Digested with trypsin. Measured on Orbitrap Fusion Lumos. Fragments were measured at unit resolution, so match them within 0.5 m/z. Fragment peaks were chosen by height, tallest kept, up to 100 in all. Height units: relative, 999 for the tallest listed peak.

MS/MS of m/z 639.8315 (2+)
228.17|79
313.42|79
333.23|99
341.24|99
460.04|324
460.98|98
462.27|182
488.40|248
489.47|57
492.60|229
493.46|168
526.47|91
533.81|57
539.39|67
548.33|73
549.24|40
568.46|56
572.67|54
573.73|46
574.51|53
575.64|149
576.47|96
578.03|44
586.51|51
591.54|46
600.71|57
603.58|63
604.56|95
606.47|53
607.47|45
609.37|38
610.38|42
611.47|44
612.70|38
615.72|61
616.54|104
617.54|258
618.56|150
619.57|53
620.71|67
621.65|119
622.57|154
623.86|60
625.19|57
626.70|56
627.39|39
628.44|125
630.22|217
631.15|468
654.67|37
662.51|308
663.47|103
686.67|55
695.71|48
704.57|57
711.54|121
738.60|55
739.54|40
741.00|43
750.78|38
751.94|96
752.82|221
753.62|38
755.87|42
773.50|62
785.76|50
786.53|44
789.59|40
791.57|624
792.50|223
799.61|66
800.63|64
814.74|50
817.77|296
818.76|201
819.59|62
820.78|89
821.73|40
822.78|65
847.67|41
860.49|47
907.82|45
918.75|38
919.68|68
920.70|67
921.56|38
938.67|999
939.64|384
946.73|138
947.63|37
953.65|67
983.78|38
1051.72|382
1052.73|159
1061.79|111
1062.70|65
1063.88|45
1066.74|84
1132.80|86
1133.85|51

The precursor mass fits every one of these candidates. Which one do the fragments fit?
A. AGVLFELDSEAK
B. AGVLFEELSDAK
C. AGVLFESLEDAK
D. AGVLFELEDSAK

C - AGVLFESLEDAK.

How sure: 99%
Explained peaks: 228.17 -> b3, 313.42 -> a4, 333.23 -> y3, 341.24 -> b4, 462.27 -> y4, 488.40 -> b5, 489.47 -> b5+i, 526.47 -> y9(2+), 575.64 -> y5, 604.56 -> y11(2+), 617.54 -> b6, 631.15 -> precursor-H2O(2+), 662.51 -> y6, 663.47 -> y6+i, 686.67 -> b7-H2O, 704.57 -> b7, 773.50 -> y7-H2O, 791.57 -> y7, 792.50 -> y7+i, 799.61 -> b8-H2O, 817.77 -> b8, 818.76 -> b8+i, 938.67 -> y8, 939.64 -> y8+i, 946.73 -> b9, 947.63 -> b9+i, 1051.72 -> y9, 1052.73 -> y9+i, 1061.79 -> b10, 1062.70 -> b10+i, 1132.80 -> b11